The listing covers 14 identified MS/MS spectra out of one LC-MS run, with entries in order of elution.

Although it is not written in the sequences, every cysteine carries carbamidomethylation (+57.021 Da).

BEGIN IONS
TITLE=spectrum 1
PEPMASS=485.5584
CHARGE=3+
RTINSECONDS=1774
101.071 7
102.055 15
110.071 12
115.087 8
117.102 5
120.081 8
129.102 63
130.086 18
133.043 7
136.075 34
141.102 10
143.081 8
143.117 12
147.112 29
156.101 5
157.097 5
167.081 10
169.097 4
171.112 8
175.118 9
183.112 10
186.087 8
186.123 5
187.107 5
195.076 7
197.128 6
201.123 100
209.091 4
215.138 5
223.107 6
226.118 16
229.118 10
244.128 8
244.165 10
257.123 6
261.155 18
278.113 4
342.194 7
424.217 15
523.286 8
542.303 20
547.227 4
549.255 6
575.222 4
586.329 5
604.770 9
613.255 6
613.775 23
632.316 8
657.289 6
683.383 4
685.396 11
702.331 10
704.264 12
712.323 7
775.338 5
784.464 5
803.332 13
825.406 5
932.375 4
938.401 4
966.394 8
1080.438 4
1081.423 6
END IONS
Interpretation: DLERECEVYNK
Confidence: 99%
Peaks accounted for: 102.06 = immonium E, 129.10 = y1-H2O, 130.09 = y1-NH3, 133.04 = immonium C(cam), 136.08 = immonium Y, 147.11 = y1, 201.12 = a2, 229.12 = b2, 244.13 = y2-NH3, 261.16 = y2, 278.11 = int. YN, 424.22 = y3, 523.29 = y4, 549.26 = y8^2, 575.22 = int. EREC, 604.77 = y9-H2O^2, 613.78 = y9^2, 775.34 = a6, 803.33 = b6, 932.38 = b7

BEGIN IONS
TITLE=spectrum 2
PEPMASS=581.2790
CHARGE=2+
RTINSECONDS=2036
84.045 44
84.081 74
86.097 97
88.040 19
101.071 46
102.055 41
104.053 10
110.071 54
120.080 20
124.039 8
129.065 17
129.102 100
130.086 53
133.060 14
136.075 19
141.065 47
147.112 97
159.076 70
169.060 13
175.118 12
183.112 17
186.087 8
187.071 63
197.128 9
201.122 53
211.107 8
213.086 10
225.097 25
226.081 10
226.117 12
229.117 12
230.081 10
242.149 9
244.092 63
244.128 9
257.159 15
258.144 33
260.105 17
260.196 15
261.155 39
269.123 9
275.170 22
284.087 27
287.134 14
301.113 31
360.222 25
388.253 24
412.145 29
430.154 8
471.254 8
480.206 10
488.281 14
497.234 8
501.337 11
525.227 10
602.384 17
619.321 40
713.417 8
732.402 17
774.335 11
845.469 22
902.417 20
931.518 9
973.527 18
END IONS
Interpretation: EGDQIMQVNK
Confidence: 90%
Peaks accounted for: 84.05 = immonium E-H2O, 84.08 = immonium K-NH3, 86.10 = immonium L/I, 88.04 = immonium D, 101.07 = immonium Q, 102.06 = a1, 104.05 = immonium M, 129.10 = y1-H2O, 130.09 = y1-NH3, 147.11 = y1, 159.08 = a2, 169.06 = b2-H2O, 187.07 = b2, 244.13 = y2-NH3, 261.16 = y2, 284.09 = b3-H2O, 301.11 = int. GDQ, 360.22 = y3, 412.15 = b4-H2O, 430.15 = b4, 471.25 = y4-NH3, 488.28 = y4, 525.23 = b5-H2O, 619.32 = y5, 732.40 = y6

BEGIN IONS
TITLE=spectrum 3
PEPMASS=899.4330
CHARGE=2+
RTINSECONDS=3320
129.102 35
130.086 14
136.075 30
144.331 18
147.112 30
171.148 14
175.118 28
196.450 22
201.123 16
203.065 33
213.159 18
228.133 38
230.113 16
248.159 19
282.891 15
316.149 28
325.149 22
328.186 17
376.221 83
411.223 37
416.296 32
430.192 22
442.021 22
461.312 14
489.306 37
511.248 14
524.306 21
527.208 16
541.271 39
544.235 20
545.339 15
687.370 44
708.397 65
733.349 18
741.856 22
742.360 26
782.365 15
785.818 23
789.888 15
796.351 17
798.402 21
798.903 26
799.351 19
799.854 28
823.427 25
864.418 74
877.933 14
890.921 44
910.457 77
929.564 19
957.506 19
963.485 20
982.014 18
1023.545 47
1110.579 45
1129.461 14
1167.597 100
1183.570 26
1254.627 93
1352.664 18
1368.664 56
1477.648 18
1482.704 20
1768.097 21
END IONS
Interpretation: SDLNNSGSLSDYELRK
Confidence: 99%
Peaks accounted for: 129.10 = y1-H2O, 130.09 = y1-NH3, 136.08 = immonium Y, 147.11 = y1, 201.12 = int. SL, 203.07 = b2, 228.13 = int. LN, 316.15 = b3, 416.30 = y3, 430.19 = b4, 527.21 = b5-NH3, 544.24 = b5, 545.34 = y4, 708.40 = y5, 733.35 = y13-NH3^2, 741.86 = y13^2, 742.36 = y13^2 isotope, 789.89 = y14-NH3^2, 798.40 = y14^2, 798.90 = y14^2 isotope, 823.43 = y6, 890.92 = precursor-NH3^2, 910.46 = y7, 1023.55 = y8, 1110.58 = y9, 1167.60 = y10, 1254.63 = y11, 1368.66 = y12, 1477.65 = b14-H2O, 1482.70 = y13

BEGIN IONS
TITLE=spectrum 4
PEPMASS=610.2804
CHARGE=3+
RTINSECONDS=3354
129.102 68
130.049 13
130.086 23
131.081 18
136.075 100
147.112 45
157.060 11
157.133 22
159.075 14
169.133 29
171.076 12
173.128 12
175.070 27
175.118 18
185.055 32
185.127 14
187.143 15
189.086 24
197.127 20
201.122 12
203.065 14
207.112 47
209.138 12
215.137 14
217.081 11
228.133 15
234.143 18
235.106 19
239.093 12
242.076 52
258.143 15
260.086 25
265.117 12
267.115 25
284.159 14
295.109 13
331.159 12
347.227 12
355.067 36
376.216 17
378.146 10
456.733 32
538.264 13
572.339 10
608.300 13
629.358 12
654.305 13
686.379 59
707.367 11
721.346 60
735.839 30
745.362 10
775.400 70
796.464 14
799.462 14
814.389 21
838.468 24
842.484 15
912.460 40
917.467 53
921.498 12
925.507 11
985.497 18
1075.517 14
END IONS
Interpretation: DSGVYTMYHGTSVANAR
Confidence: 99%
Peaks accounted for: 136.08 = immonium Y, 175.07 = a2, 175.12 = y1, 185.06 = b2-H2O, 203.07 = b2, 242.08 = b3-H2O, 258.14 = int. SVA, 260.09 = b3, 456.73 = y9^2, 538.26 = y10^2, 654.31 = y12^2, 735.84 = y13^2, 775.40 = y8, 912.46 = y9, 1075.52 = y10

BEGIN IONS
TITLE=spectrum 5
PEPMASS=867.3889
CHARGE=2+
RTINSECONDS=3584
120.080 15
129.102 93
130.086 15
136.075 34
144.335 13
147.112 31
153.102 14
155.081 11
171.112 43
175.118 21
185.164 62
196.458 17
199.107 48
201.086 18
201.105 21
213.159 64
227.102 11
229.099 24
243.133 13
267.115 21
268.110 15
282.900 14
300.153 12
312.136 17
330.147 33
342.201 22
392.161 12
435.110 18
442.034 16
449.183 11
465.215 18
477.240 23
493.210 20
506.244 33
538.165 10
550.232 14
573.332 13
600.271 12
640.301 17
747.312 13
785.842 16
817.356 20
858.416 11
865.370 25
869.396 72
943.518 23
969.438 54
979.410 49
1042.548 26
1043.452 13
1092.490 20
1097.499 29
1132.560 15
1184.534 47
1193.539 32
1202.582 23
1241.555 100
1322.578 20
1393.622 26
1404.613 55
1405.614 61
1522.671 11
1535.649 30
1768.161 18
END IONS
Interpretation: TPMYGSQTPMYGTGSR
Confidence: 99%
Peaks accounted for: 136.08 = immonium Y, 171.11 = a2, 175.12 = y1, 199.11 = b2, 312.14 = b3-H2O, 330.15 = b3, 392.16 = int. PMY, 449.18 = int. PMYG, 465.22 = a4, 477.24 = y5, 493.21 = b4, 550.23 = b5, 640.30 = y6, 747.31 = b7-H2O, 969.44 = y9, 1097.50 = y10, 1184.53 = y11, 1241.56 = y12, 1404.61 = y13, 1405.61 = y13 isotope, 1535.65 = y14

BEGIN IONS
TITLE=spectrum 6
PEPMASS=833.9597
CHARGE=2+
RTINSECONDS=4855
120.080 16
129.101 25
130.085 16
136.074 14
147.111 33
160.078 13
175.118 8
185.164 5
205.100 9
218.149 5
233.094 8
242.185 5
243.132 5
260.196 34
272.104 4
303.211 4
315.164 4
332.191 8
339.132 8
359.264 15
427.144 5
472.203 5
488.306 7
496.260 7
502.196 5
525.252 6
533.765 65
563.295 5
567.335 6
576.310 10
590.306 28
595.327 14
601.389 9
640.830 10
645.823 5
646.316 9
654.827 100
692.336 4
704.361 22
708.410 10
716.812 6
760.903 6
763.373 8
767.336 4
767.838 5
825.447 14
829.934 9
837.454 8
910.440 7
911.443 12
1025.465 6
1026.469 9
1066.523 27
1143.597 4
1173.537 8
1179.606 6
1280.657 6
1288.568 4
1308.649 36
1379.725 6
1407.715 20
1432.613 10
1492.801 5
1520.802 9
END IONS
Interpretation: RTTHVLENDLEVLK
Confidence: 99%
Peaks accounted for: 129.10 = y1-H2O, 130.09 = y1-NH3, 147.11 = y1, 242.19 = y2-H2O, 243.13 = int. LE, 260.20 = y2, 359.26 = y3, 472.20 = int. LEND, 488.31 = y4, 496.26 = b4, 525.25 = b9-NH3^2, 533.77 = b9^2, 567.34 = a5, 590.31 = b10^2, 595.33 = b5, 601.39 = y5, 645.82 = b11-H2O^2, 646.32 = b11-NH3^2, 654.83 = b11^2, 704.36 = b12^2, 708.41 = b6, 760.90 = b13^2, 825.45 = precursor-NH3^2, 837.45 = b7, 1066.52 = b9, 1179.61 = b10, 1280.66 = a11, 1308.65 = b11, 1379.73 = a12, 1407.72 = b12, 1492.80 = y13-H2O, 1520.80 = b13

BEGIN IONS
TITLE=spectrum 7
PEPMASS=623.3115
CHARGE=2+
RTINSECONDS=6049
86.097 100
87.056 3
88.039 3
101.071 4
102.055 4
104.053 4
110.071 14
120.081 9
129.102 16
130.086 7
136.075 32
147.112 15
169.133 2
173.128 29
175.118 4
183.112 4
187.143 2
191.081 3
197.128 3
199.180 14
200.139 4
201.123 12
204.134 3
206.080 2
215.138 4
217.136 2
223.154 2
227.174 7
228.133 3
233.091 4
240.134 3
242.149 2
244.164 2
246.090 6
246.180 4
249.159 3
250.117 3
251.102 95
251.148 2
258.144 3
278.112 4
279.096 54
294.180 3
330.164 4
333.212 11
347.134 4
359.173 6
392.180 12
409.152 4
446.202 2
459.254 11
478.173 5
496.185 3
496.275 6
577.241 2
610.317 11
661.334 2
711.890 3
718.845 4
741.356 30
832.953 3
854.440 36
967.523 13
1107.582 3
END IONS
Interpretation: DYIIMNYSVK
Confidence: 99%
Peaks accounted for: 86.10 = immonium L/I, 87.06 = immonium N, 88.04 = a1, 104.05 = immonium M, 129.10 = y1-H2O, 130.09 = y1-NH3, 136.08 = immonium Y, 147.11 = y1, 199.18 = int. II-CO, 227.17 = int. II, 246.09 = int. MN, 246.18 = y2, 250.12 = int. NY-CO, 251.10 = a2, 278.11 = int. NY, 279.10 = b2, 333.21 = y3, 359.17 = int. IMN, 392.18 = b3, 409.15 = int. MNY, 496.19 = int. MNYS, 496.28 = y4, 610.32 = y5, 741.36 = y6, 854.44 = y7, 967.52 = y8

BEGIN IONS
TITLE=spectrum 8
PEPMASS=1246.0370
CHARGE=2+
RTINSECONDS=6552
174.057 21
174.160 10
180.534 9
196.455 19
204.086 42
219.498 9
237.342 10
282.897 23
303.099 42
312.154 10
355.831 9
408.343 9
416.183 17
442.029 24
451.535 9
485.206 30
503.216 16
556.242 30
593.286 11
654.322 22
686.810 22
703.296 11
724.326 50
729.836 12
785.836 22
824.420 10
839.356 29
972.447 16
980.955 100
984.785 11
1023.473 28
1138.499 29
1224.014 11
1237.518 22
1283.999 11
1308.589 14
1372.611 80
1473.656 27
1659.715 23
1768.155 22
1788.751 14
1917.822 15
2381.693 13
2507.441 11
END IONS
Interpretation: [+42.0106]-MELSAEEGETPHDAIDMTTSER
Confidence: 99%
Peaks accounted for: 174.06 = b1, 303.10 = b2, 416.18 = b3, 485.21 = b4-H2O, 503.22 = b4, 556.24 = b5-H2O, 593.29 = y5, 686.81 = y12^2, 703.30 = b6, 724.33 = y6, 839.36 = y7, 1023.47 = y9, 1138.50 = y10, 1237.52 = precursor-NH3^2, 1372.61 = y12, 1473.66 = y13, 1659.72 = y15, 1788.75 = y16, 1917.82 = y17

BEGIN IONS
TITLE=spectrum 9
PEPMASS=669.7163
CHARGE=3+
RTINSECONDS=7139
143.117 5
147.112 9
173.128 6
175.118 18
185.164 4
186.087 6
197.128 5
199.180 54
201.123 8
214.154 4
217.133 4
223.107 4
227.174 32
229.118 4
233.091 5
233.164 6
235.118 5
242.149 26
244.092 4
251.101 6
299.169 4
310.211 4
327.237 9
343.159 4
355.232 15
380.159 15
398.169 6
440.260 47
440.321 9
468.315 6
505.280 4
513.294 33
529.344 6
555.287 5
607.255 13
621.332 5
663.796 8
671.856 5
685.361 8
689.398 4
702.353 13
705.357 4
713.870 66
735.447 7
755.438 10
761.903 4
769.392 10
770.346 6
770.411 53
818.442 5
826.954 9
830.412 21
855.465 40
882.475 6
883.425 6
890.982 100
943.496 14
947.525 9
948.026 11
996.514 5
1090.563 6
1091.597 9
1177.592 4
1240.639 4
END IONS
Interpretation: LLAGLLGQTDNRPEIIQR
Confidence: 99%
Peaks accounted for: 175.12 = y1, 186.09 = int. GQ, 199.18 = a2, 214.15 = int. IQ-CO, 227.17 = b2, 242.15 = int. IQ, 299.17 = int. LGQ, 327.24 = a4, 355.23 = b4, 440.32 = a5, 468.32 = b5, 513.29 = y8^2, 529.34 = y4, 621.33 = y10^2, 685.36 = y11^2, 705.36 = y12-NH3^2, 713.87 = y12^2, 755.44 = y6, 761.90 = y13-NH3^2, 770.41 = y13^2, 818.44 = y14-NH3^2, 826.95 = y14^2, 855.47 = y15^2, 882.48 = y16-NH3^2, 890.98 = y16^2, 947.53 = y17^2, 948.03 = y17^2 isotope

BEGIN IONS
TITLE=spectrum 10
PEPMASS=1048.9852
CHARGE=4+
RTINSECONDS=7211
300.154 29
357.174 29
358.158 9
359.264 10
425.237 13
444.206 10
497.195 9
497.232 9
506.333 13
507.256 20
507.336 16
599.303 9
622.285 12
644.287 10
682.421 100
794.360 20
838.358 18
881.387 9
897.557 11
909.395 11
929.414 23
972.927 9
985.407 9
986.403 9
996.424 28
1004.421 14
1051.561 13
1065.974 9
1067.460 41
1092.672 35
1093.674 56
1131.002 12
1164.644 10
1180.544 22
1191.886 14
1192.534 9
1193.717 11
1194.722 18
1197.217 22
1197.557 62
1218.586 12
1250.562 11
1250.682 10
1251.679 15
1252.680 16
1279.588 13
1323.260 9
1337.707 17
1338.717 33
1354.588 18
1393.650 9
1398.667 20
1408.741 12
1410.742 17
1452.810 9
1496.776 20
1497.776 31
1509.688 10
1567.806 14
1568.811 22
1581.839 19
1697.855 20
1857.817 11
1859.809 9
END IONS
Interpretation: IDQSCPTVCGHAAPVLDIQWSPHDDNVIASASEDCTVK
Confidence: 90%
Peaks accounted for: 357.17 = b3, 425.24 = int. PVLD, 444.21 = b4, 507.26 = y4, 622.29 = y5, 838.36 = y7, 909.40 = y8, 929.41 = y17^2, 972.93 = y18^2, 996.42 = y9, 1065.97 = y19^2, 1067.46 = y10, 1180.54 = y11, 1197.22 = y33^3, 1197.56 = y33^3 isotope, 1250.56 = y34^3, 1393.65 = y13, 1857.82 = y17

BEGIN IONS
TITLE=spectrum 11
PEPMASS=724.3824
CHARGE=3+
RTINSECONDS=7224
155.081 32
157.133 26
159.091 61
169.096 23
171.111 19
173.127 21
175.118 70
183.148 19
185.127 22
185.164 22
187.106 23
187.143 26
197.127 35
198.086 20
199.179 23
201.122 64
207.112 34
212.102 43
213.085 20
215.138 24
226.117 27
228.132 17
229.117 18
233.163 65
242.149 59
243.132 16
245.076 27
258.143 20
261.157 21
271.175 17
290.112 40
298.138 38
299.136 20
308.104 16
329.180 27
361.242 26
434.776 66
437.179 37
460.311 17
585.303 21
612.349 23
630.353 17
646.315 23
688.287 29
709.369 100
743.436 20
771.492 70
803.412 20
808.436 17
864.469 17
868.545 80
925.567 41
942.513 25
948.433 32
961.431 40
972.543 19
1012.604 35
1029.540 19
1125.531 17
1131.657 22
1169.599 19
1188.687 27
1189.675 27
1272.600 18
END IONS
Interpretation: FIKWDEEPNSGPPTLVTLK
Confidence: 90%
Peaks accounted for: 159.09 = immonium W, 233.16 = a2, 261.16 = b2, 299.14 = int. PNS, 361.24 = y3, 434.78 = y8^2, 460.31 = y4, 612.35 = y12^2, 771.49 = y7, 868.55 = y8, 925.57 = y9, 948.43 = b7, 1012.60 = y10

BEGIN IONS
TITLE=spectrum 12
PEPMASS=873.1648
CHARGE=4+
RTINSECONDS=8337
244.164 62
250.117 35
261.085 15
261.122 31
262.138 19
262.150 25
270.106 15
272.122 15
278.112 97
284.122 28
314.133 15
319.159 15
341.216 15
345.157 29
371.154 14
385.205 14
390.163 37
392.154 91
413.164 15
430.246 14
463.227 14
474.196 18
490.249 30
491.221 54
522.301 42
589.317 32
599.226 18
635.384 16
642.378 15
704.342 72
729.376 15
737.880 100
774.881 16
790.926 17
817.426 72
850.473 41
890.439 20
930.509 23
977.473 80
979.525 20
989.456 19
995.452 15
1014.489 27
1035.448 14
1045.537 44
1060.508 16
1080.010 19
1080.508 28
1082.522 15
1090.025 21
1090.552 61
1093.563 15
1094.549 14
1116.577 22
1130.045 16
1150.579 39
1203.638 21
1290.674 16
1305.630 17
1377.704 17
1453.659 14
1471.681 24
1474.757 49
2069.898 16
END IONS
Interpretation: NYNVPYEPDAMVRPEVSPGEEADLIDVDLDK
Confidence: 90%
Peaks accounted for: 250.12 = a2, 261.09 = b2-NH3, 262.14 = y2, 278.11 = b2, 284.12 = int. PDA, 371.15 = int. SPGE, 390.16 = int. PYE, 392.15 = b3, 413.16 = int. EPDA, 463.23 = a4, 474.20 = b4-NH3, 490.25 = y4, 491.22 = b4, 589.32 = y5, 599.23 = int. PGEEAD, 704.34 = y6, 817.43 = y7, 930.51 = y8, 1045.54 = y9, 1116.58 = y10, 1305.63 = y24^2

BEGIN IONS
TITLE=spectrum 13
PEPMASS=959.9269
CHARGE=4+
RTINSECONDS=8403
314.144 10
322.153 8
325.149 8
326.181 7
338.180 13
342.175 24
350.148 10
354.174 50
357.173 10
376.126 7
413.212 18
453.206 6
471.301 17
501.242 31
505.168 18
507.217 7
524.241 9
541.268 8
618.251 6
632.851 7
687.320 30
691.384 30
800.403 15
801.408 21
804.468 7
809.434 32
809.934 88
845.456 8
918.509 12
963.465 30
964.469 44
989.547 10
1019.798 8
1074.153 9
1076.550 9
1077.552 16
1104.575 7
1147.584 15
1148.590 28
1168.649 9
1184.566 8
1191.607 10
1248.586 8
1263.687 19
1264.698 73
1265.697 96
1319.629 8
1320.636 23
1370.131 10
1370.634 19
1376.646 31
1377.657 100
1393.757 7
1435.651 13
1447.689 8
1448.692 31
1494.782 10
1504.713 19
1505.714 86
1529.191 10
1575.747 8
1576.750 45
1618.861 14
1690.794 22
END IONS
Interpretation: CTNELYWMDQQAEERLNYDWSDANLGYPARK
Confidence: 90%
Peaks accounted for: 376.13 = b3, 471.30 = y4, 505.17 = b4, 618.25 = b5, 691.38 = y6, 804.47 = y7, 918.51 = y8, 989.55 = y9, 1104.58 = y10, 1184.57 = y20^2, 1191.61 = y11, 1248.59 = y21^2, 1370.13 = y23^2, 1370.63 = y23^2 isotope, 1435.65 = y24^2

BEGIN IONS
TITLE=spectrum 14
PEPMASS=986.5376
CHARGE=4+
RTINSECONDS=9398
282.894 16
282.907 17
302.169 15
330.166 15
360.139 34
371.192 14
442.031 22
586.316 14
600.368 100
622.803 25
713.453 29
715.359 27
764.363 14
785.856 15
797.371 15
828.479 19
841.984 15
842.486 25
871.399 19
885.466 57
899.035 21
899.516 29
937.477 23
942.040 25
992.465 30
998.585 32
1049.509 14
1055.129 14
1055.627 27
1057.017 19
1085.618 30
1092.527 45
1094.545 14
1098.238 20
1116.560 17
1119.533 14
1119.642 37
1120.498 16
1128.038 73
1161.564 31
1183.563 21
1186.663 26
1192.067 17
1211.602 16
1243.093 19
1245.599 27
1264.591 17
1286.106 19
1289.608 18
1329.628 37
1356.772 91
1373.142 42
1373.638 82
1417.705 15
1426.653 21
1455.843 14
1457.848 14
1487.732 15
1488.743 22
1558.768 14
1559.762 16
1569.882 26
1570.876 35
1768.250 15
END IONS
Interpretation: TGEGKIEGITEEFSNLELLSLINVGLTSVADIPKLDK
Confidence: 99%
Peaks accounted for: 302.17 = int. LTS, 360.14 = int. TEE, 586.32 = b6, 600.37 = y5, 622.80 = b12^2, 713.45 = y6, 715.36 = b7, 828.48 = y7, 841.98 = y16^2, 842.49 = y16^2 isotope, 885.47 = b9, 899.52 = y8, 942.04 = y18^2, 998.59 = y9, 1055.13 = y20^2, 1055.63 = y20^2 isotope, 1085.62 = y10, 1119.64 = y21^2, 1186.66 = y11, 1356.77 = y13, 1373.64 = b13-H2O, 1455.84 = y14, 1569.88 = y15, 1570.88 = y15 isotope

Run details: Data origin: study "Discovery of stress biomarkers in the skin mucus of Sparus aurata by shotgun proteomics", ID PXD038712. Source organism: Sparus aurata. Sample conditions: material: skin mucus; treatment: hypoxia. The protease used was trypsin. Instrument: Q Exactive.